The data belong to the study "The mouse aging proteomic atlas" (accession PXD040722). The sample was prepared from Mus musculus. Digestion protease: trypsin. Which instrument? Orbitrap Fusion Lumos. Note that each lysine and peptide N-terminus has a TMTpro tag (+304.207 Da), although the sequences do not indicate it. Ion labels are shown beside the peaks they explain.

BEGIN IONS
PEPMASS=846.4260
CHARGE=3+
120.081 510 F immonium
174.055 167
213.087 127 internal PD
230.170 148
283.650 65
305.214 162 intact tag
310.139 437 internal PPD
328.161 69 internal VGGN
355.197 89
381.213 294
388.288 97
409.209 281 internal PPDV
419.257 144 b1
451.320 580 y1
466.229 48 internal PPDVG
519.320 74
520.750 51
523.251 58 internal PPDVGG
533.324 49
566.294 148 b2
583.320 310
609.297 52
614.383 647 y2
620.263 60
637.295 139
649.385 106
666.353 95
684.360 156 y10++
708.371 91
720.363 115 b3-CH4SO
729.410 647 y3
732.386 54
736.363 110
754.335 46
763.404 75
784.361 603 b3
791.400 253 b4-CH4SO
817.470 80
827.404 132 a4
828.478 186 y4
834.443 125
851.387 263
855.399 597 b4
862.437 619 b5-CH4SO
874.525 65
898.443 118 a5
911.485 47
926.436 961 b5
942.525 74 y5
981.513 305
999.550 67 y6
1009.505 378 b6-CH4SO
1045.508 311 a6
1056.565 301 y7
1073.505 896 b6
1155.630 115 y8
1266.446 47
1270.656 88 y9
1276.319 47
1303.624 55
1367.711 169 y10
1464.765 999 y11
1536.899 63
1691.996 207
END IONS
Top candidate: NM(+15.99)W(+31.99)AAFPPDVGGNVDYK, probability 0.90
Modifications: oxidation on M2 and dioxidation on W3
Calculated monoisotopic mass: 2536.2554 Da
Precursor error: +0.3 ppm
Matched intensity: 76%
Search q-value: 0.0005
Stretches of unproven order: none